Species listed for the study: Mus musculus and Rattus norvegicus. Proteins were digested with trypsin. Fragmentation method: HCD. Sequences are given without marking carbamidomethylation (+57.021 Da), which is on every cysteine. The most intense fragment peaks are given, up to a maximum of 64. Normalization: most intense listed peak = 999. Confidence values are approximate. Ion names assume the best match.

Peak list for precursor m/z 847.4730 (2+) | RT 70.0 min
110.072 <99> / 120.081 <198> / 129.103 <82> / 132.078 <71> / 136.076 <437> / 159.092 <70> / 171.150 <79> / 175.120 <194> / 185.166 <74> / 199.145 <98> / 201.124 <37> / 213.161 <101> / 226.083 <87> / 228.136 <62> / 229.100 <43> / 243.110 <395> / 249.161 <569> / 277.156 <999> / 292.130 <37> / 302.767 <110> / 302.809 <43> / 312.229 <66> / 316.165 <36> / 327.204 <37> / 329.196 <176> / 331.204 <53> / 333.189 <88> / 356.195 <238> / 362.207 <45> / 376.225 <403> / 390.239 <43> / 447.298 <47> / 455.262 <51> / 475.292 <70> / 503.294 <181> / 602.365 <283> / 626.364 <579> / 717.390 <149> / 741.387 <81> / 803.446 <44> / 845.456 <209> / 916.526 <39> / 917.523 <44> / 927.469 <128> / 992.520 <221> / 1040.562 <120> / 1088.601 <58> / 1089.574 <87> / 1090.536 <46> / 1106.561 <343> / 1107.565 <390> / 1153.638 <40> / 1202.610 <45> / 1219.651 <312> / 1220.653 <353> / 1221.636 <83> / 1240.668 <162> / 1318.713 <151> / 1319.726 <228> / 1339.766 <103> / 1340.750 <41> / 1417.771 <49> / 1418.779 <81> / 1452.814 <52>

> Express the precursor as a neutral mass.
Neutral mass: 1692.931 Da; formula: (m/z − 1.00728) × 2.

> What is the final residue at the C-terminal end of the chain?
Arginine, written R.

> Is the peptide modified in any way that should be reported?
No, there is none to report.

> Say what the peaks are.
175.12 [y1], 333.19 [y3], 503.29 [y5], 602.37 [y6], 717.39 [y7], 845.46 [y8], 992.52 [y9], 1106.56 [y10], 1219.65 [y11], 1318.71 [y12], 1417.77 [y13], 277.16 [b2], 376.23 [b3], 475.29 [b4], 316.17 [y3-NH3], 1202.61 [y11-NH3], 249.16 [a2], 447.30 [a4], 171.15 [internal VV-CO], 185.17 [internal LV-CO], 199.15 [internal VV], 201.12 [internal LS], 213.16 [internal LV], 228.14 [internal LN], 312.23 [internal LVV], 327.20 [internal VLN], 120.08 [imm. F], 136.08 [imm. Y], 1107.57 [y10 isotope], 1220.65 [y11 isotope], 1319.73 [y12 isotope], 1418.78 [y13 isotope]

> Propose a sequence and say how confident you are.
YLVVLNFQDVGLSAR (0.99)

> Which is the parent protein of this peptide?
Amino acid transporter heavy chain SLC3A2 (Slc3a2, Q794F9, Rattus norvegicus), residues 457 to 471.

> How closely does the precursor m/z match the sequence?
The computed m/z is 847.4672; the error is therefore +6.8 ppm.